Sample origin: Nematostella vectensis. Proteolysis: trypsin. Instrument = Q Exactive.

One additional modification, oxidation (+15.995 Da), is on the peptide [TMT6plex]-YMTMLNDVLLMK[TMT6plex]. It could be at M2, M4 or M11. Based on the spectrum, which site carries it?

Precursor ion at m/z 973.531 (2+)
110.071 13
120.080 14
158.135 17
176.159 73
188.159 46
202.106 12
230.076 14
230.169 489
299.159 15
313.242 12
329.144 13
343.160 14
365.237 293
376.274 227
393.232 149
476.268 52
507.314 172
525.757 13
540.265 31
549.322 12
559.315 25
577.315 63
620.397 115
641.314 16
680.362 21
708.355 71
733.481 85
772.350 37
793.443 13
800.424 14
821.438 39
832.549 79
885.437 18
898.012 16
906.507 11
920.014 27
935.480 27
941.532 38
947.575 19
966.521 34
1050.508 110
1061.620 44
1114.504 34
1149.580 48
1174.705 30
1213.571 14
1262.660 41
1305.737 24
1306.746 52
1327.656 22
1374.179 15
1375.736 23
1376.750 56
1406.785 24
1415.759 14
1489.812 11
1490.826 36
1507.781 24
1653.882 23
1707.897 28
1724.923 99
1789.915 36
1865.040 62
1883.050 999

It sits on M2: [TMT6plex]-YM[Oxidation]TMLNDVLLMK[TMT6plex]. A modification at M2 accounts for b2 at 540.265, y9 at 1305.737 and y10 at 1406.785, whereas one at M4 does not. The signal assigned to y2 at 507.314, y3 at 620.397 and y4 at 733.481 is compatible with M2 and not with M11.

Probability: 99%
Assignments: 230.169: whole tag | 329.144: NDV internal | 343.160: LND internal | 365.237: a1 | 376.274: y1 | 393.232: b1 | 476.268: b2-CH4SO | 507.314: y2 | 540.265: b2 | 577.315: b3-CH4SO | 620.397: y3 | 641.314: b3 | 708.355: b4-CH4SO | 733.481: y4 | 772.350: b4 | 821.438: b5-CH4SO | 832.549: y5 | 885.437: b5 | 935.480: b6-CH4SO | 941.532: p-CH4SO 2+ | 947.575: y6 | 1050.508: b7-CH4SO | 1061.620: y7 | 1114.504: b7 | 1149.580: b8-CH4SO | 1174.705: y8 | 1213.571: b8 | 1262.660: b9-CH4SO | 1305.737: y9 | 1375.736: b10-CH4SO | 1406.785: y10